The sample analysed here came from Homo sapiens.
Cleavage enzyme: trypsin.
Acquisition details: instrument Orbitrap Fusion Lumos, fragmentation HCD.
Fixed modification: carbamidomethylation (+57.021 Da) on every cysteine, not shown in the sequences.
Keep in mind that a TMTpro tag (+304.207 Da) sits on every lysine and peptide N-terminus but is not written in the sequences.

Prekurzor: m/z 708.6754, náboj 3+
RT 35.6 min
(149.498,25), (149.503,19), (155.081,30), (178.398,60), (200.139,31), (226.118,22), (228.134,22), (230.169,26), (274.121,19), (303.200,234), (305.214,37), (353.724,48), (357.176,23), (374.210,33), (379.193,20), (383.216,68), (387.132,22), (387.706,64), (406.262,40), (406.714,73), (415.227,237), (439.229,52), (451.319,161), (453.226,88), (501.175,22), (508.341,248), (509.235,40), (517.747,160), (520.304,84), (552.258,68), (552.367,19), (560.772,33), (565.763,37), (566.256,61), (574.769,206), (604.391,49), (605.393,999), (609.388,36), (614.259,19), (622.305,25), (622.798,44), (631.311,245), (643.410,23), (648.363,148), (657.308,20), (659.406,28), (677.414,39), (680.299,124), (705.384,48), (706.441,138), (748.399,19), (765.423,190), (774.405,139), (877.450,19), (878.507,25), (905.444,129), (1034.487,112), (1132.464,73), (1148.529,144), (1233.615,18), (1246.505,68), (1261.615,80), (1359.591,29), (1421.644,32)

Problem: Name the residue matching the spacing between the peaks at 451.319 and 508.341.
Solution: The residue mass of glycine (G) is 57.021, which matches the gap of 57.022.

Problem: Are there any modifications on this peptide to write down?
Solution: Yep: phosphorylation on S5.

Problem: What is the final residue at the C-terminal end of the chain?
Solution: The residue is lysine (K).

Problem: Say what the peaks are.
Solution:
605.393 y3
508.341 y2
303.200 y3^2+
765.423 y4
451.319 y1
648.363 b3
1148.529 b8-98
774.405 b5-98
905.444 b6-98
1034.487 b7-98
520.304 b2
1261.615 b9-98
1132.464 b7
1246.505 b8
383.216 y4^2+
705.384 b4
406.262 b1
305.214 whole tag
1421.644 b10-98
200.139 int(NL-28)
155.081 int(PG)
1359.591 b9
878.507 y5
357.176 int(ENL)
228.134 int(NL)
274.121 int(LC)
748.399 y4-17

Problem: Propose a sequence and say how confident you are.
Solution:
* TNQGS(ph)MENLCPGK - 99%

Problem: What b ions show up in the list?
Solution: b1, b2, b3, b4, b7, b8 and b9.

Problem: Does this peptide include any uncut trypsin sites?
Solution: No missed cleavages.

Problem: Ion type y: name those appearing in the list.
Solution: y1, y2, y3, y4 and y5.